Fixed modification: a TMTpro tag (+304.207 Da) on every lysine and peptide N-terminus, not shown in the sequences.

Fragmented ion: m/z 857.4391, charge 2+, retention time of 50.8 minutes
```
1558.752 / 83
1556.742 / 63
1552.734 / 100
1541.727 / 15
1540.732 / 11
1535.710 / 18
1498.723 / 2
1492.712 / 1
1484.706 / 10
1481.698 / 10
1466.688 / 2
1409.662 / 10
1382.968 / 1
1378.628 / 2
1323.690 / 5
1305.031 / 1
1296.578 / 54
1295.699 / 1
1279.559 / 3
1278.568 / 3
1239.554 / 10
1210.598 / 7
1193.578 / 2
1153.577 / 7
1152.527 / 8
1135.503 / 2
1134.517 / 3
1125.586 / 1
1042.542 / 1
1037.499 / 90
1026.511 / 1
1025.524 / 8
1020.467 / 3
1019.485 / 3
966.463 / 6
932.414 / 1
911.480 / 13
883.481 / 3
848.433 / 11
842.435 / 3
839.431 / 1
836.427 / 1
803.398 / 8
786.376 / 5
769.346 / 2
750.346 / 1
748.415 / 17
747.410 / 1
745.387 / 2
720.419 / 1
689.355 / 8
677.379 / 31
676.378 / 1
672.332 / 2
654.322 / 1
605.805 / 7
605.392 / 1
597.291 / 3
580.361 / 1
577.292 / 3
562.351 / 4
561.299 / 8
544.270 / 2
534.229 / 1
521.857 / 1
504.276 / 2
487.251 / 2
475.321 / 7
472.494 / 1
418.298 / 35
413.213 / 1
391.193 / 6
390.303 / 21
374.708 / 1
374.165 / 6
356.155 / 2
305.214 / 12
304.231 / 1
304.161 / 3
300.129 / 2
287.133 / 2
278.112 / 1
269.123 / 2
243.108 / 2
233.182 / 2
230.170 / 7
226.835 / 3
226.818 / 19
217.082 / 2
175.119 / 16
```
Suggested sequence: IGSDAYNQGLSER - firm, 99%
Modified residues: only the fixed ones
Elemental formula: C66[13C]7H117N19[15N]2O26
Calculated mass: 1712.8654 Da
Intensity explained: 53%
Backbone bonds with an ion: 12 of 12
Neutral mass: 1712.864 Da
Order not shown by the fragments: none
Interpreted peaks:
- 1037.50: y9
- 1296.58: y12
- 418.30: b1
- 677.38: b4
- 390.30: a1
- 748.42: b5
- 175.12: y1
- 911.48: b6
- 305.21: tag ion
- 848.43: parent-H2O^2+
- 1239.55: y11
- 561.30: y5
- 1152.53: y10
- 1025.52: b7
- 689.36: y6
- 803.40: y7
- 475.32: b2
- 1210.60: b9
- 1153.58: b8
- 966.46: y8
- 374.17: y3-NH3
- 391.19: y3
- 786.38: y7-NH3
- 1323.69: b10
- 562.35: b3
- 1279.56: y12-NH3
- 1134.52: y10-H2O
- 883.48: a6
- 1020.47: y9-NH3
- 1278.57: y12-H2O
- 304.16: y2
- 1019.49: y9-H2O
- 672.33: y6-NH3
- 243.11: int(NQ)
- 1135.50: y10-NH3
- 544.27: y5-NH3
- 1193.58: b9-NH3
- 504.28: y4
- 287.13: y2-NH3
- 487.25: y4-NH3
- 217.08: int(SE)
- 300.13: int(NQG)
- 278.11: int(YN)
- 1125.59: a8
- 720.42: a5
- 413.21: int(NQGL)

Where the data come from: Protease: trypsin. Instrument = Orbitrap Fusion Lumos.